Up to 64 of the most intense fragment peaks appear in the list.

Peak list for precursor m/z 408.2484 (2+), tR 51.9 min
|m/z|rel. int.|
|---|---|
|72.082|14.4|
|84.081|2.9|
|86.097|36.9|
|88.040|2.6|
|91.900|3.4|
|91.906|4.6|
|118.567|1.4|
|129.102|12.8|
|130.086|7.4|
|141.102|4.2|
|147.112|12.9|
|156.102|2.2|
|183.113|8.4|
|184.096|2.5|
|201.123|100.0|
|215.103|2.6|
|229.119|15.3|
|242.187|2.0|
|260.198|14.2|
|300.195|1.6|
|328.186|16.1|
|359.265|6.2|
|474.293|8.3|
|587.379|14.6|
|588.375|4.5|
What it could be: {"DLLDVLK": "99%"}
Mods: none | Chemical formula: C37H66N8O12 | Calculated mass: 814.4800 Da | Matched intensity: 89% | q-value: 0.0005 | Precursor neutral mass: 814.482 Da | Residues whose order the peaks leave open: D1-L2
Fragment ions: 72.082 = imm(V); 84.081 = imm(K-NH3); 86.097 = imm(L/I); 88.040 = a1; 129.102 = y1-H2O; 130.086 = y1-NH3; 147.112 = y1; 201.123 = a2; 215.103 = int(DV); 229.119 = b2; 242.187 = y2-H2O; 260.198 = y2; 328.186 = int(LDV); 359.265 = y3; 474.293 = y4; 587.379 = y5

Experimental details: Sampled organism(s): Homo sapiens. The sample: strain: HEK293T; material: cells; treatment: paclitaxel (mitotic arrest); time: mitosis; medium: DMEM with 10% fetal bovine serum; extract: anti-FLAG immunoprecipitation, in-gel digest. Digested with trypsin. MS/MS on Q Exactive HF, fragmentation by HCD.